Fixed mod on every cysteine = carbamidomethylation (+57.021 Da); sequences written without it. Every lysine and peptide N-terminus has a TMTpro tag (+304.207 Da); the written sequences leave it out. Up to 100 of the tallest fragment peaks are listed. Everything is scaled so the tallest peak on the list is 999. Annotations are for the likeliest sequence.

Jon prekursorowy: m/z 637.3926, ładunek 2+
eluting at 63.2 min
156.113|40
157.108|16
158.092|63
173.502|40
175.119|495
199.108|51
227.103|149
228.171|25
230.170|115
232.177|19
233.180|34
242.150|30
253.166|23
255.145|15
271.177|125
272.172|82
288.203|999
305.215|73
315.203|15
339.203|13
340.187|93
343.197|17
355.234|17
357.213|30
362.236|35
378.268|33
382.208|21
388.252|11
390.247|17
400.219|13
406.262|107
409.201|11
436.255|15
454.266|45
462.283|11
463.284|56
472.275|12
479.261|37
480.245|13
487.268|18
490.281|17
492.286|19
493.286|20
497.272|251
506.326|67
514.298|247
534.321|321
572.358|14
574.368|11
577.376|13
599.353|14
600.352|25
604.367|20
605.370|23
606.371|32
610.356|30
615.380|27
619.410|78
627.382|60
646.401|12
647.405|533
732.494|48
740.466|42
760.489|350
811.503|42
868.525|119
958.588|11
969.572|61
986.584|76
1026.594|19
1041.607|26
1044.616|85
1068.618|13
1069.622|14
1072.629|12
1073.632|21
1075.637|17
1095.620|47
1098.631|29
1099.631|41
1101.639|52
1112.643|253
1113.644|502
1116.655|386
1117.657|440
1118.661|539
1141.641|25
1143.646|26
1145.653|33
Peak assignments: 175.119 -> y1; 288.203 -> y2; 514.298 -> y4; 627.382 -> y5; 740.466 -> y6; 811.503 -> y7; 868.525 -> y8; 406.262 -> b1; 463.284 -> b2; 534.321 -> b3; 647.405 -> b4; 760.489 -> b5; 986.584 -> b7; 157.108 -> y1-H2O; 158.092 -> y1-NH3; 271.177 -> y2-NH3; 400.219 -> y3-NH3; 497.272 -> y4-NH3; 610.356 -> y5-NH3; 378.268 -> a1; 506.326 -> a3; 619.410 -> a4; 732.494 -> a5; 958.588 -> a7; 199.108 -> int. PE-CO; 227.103 -> int. PE; 242.150 -> int. GAI; 340.187 -> int. IPE; 355.234 -> int. GAII; 305.215 -> whole tag
Ranking: {"TGAIIPELR": "very high"}
Modifications: only the fixed ones | Precursor error: -1.6 ppm

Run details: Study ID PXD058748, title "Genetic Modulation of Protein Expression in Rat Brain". This sample is of Rattus norvegicus origin. Recorded for this sample: material: whole brain. Protease used: trypsin. MS/MS on Orbitrap Fusion, fragmentation by HCD.